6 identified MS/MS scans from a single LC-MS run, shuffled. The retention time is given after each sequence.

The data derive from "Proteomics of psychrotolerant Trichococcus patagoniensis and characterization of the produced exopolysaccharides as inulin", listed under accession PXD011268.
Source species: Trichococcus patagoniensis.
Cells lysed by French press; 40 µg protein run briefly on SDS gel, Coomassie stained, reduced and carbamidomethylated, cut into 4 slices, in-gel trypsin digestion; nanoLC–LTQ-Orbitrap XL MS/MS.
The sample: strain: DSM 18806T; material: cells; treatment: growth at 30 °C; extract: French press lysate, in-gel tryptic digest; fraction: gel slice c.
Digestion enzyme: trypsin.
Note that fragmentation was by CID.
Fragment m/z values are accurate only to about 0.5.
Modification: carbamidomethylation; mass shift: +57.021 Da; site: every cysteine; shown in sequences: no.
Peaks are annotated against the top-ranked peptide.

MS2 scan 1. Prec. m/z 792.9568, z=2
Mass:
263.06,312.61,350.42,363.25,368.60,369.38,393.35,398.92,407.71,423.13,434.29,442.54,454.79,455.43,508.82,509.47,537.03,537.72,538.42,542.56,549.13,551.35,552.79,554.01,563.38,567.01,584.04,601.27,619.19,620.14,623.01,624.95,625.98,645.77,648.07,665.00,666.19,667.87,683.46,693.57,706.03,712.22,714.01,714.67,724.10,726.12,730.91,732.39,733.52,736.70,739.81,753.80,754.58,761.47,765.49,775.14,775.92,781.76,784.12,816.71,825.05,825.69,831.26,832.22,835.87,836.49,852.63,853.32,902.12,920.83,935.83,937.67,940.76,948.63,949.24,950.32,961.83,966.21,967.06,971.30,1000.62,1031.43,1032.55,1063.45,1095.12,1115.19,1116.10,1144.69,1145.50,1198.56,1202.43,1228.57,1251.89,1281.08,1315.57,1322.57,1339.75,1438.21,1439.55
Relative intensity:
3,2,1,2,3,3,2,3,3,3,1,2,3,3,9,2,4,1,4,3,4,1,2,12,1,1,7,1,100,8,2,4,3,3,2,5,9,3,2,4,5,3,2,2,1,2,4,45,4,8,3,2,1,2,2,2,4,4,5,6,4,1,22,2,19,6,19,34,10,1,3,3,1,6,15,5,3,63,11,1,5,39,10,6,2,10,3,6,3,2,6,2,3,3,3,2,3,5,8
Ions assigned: {"423.13": "b(5)-H2O", "537.03": "b(6)-NH3", "554.01": "b(6)", "619.19": "y(5)", "620.14": "y(5)+i", "666.19": "b(7)-NH3", "732.39": "y(6)", "733.52": "y(6)+i", "831.26": "y(7)", "832.22": "y(7)+i", "853.32": "b(9)", "902.12": "y(8)", "949.24": "b(10)-NH3", "950.32": "b(10)-NH3+i", "966.21": "b(10)", "967.06": "b(10)+i", "1031.43": "y(9)", "1032.55": "y(9)+i", "1063.45": "b(11)", "1315.57": "y(12)", "1339.75": "b(13)"}
Top hit: GVLNGIEAVLPEFVK (99%)
tR = 55.5 min

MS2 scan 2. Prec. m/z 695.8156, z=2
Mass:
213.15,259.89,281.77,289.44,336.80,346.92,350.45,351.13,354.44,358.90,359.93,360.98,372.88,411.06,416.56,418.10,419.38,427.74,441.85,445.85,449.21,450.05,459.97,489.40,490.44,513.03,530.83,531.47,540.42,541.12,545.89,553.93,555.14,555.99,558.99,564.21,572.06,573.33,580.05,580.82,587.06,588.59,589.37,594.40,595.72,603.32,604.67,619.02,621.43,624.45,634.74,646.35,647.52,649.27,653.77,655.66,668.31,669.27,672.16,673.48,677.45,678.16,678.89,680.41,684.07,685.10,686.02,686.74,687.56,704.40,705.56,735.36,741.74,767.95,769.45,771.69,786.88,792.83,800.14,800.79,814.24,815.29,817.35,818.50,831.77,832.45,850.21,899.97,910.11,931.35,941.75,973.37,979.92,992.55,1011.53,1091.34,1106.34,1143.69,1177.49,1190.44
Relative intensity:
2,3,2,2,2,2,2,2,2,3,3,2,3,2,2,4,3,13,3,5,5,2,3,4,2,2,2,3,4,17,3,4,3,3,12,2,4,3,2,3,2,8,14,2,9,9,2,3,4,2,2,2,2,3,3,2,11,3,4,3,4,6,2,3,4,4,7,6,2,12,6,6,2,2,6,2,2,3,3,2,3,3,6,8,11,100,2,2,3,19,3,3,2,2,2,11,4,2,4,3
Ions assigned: {"449.21": "y(3)", "541.12": "b(5)-H2O", "558.99": "b(5)", "595.72": "y(10)²⁺", "603.32": "y(5)-H2O", "735.36": "y(6)", "814.24": "y(7)-H2O", "815.29": "y(7)-NH3", "832.45": "y(7)", "931.35": "y(8)", "1091.34": "y(9)", "1190.44": "y(10)"}
Top hit: ISVCVPNGDCNR (99%)
tR = 20.8 min

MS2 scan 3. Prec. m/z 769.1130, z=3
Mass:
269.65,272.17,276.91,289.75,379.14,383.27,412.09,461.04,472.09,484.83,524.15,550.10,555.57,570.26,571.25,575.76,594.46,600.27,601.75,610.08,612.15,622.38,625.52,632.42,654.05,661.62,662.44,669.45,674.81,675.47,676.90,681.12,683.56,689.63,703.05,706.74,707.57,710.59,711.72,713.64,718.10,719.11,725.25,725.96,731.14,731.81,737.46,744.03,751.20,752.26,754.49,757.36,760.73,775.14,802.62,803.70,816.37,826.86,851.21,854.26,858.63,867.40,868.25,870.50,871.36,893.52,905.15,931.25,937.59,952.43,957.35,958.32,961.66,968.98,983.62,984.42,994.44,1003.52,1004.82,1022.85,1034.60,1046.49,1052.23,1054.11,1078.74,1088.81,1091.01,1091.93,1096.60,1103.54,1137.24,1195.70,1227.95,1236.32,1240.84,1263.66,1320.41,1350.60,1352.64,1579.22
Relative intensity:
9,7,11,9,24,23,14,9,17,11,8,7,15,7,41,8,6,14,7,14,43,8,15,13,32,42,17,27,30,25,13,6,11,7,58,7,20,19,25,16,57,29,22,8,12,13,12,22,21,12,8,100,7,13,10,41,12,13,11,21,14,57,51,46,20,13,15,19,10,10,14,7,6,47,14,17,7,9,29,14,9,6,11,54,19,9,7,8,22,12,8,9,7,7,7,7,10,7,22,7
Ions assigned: {"379.14": "y(6)²⁺", "484.83": "b(10)²⁺", "571.25": "y(5)", "594.46": "b(6)", "661.62": "b(14)²⁺", "669.45": "y(12)²⁺", "703.05": "y(20)³⁺", "718.10": "b(15)²⁺", "757.36": "y(6)", "775.14": "b(16)²⁺", "870.50": "y(7)", "871.36": "y(7)+i", "905.15": "y(17)²⁺", "968.98": "y(18)²⁺", "983.62": "y(8)", "1004.82": "y(19)²⁺", "1054.11": "y(20)²⁺", "1096.60": "y(9)", "1103.54": "y(21)²⁺", "1240.84": "y(11)"}
Top hit: VVVAKPGAVM[Oxidation]PSGLIIWPGELR (99%)
tR = 44.2 min

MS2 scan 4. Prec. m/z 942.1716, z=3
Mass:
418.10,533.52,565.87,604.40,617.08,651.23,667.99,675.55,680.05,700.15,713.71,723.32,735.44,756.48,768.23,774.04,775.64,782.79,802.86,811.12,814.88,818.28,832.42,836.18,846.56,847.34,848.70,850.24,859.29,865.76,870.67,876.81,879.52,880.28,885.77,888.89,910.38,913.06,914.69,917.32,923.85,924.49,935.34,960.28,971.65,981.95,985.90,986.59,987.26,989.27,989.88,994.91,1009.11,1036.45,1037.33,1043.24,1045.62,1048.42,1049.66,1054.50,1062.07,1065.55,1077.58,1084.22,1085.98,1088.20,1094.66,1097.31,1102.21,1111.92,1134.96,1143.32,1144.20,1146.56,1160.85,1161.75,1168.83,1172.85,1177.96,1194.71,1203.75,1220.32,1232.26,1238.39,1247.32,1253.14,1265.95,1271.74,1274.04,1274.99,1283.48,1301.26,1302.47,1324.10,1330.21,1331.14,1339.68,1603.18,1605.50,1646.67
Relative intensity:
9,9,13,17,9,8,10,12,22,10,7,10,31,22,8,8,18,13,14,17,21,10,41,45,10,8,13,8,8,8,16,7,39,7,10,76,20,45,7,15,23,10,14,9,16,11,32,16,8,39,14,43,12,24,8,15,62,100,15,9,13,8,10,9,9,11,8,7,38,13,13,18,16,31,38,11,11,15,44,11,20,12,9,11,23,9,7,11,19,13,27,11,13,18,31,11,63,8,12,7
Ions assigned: {"418.10": "y(4)", "604.40": "y(6)", "617.08": "b(5)", "667.99": "b(11)²⁺", "735.44": "y(7)", "768.23": "b(13)²⁺", "802.86": "y(15)²⁺", "818.28": "y(8)-H2O", "832.42": "b(14)²⁺", "836.18": "y(8)", "859.29": "y(16)²⁺", "888.89": "b(15)²⁺", "917.32": "y(9)-H2O", "935.34": "y(9)", "985.90": "b(17)-H2O²⁺", "989.27": "y(18)²⁺", "994.91": "b(17)²⁺", "1036.45": "b(18)-H2O²⁺", "1045.62": "b(18)²⁺", "1048.42": "y(10)", "1102.21": "b(19)-H2O²⁺", "1146.56": "b(20)²⁺", "1177.96": "y(21)²⁺", "1274.04": "b(23)-H2O²⁺", "1339.68": "b(24)²⁺", "1646.67": "b(14)-NH3"}
Top hit: EKVLFTEPYLNNSQIIVTMADSAIK (99%)
tR = 50.8 min

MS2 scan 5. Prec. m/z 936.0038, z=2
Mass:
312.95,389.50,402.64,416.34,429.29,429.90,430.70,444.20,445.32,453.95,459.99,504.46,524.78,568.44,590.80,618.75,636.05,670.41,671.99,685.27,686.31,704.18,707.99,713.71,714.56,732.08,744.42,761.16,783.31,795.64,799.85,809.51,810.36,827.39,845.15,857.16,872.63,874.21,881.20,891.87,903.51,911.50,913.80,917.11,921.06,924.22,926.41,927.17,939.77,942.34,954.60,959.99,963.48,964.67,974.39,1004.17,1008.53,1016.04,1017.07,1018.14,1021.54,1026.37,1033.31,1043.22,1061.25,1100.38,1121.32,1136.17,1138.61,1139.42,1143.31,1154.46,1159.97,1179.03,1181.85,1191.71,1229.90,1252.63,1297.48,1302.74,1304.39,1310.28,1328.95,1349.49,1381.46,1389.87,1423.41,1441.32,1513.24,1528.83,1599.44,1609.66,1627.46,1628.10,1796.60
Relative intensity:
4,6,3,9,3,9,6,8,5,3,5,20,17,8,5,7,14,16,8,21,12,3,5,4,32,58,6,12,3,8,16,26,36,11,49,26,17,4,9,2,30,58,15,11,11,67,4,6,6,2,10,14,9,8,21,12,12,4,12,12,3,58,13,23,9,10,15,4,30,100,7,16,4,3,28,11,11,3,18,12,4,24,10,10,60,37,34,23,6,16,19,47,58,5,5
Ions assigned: {"429.90": "y(3)", "704.18": "a(7)", "732.08": "b(7)", "810.36": "y(7)", "845.15": "b(8)", "911.50": "y(8)", "942.34": "b(9)-H2O", "959.99": "b(9)", "1026.37": "y(9)", "1033.31": "a(10)", "1043.22": "b(10)-H2O", "1061.25": "b(10)", "1121.32": "y(10)-H2O", "1139.42": "y(10)", "1252.63": "y(11)", "1310.28": "b(13)-H2O", "1381.46": "y(12)", "1423.41": "b(14)-H2O", "1441.32": "b(14)", "1528.83": "y(13)", "1609.66": "b(15)-H2O", "1627.46": "b(15)"}
Top hit: IGGDFELLDTPGILWPK (99%)
tR = 55.5 min

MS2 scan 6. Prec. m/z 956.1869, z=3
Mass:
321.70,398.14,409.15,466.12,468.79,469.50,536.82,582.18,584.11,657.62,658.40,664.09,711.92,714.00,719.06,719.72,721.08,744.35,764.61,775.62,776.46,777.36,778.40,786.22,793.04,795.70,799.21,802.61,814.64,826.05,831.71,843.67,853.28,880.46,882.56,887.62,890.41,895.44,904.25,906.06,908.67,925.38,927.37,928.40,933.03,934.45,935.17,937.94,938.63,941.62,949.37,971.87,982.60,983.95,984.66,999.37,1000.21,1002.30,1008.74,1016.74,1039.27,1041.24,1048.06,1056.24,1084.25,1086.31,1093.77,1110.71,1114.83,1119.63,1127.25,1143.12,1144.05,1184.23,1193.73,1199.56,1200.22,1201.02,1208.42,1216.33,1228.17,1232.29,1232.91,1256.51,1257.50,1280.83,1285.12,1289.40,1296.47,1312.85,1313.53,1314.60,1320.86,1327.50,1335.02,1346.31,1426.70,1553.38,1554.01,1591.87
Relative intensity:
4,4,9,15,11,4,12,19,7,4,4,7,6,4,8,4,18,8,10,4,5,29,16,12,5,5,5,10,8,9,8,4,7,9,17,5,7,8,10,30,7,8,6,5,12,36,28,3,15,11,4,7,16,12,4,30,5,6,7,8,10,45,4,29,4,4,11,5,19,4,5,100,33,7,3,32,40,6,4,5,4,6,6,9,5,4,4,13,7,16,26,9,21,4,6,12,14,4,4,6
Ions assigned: {"582.18": "b(6)", "721.08": "b(14)²⁺", "777.36": "b(15)²⁺", "786.22": "b(8)", "799.21": "y(7)-NH3", "826.05": "b(16)²⁺", "880.46": "y(24)³⁺", "882.56": "b(17)²⁺", "906.06": "y(16)²⁺", "933.03": "b(18)²⁺", "934.45": "y(17)²⁺", "983.95": "y(18)²⁺", "999.37": "b(10)", "1000.21": "b(10)+i", "1002.30": "y(9)", "1041.24": "y(19)²⁺", "1086.31": "y(10)-NH3", "1114.83": "y(20)²⁺", "1143.12": "y(21)²⁺", "1199.56": "y(22)²⁺", "1256.51": "y(23)²⁺ or a(13)", "1289.40": "b(25)²⁺", "1296.47": "y(12)-NH3", "1313.53": "y(12)", "1314.60": "y(12)+i", "1426.70": "y(13)"}
Top hit: AGVQLLGFNVGPMRLPLTDADQAVIDR (99%)
tR = 52.7 min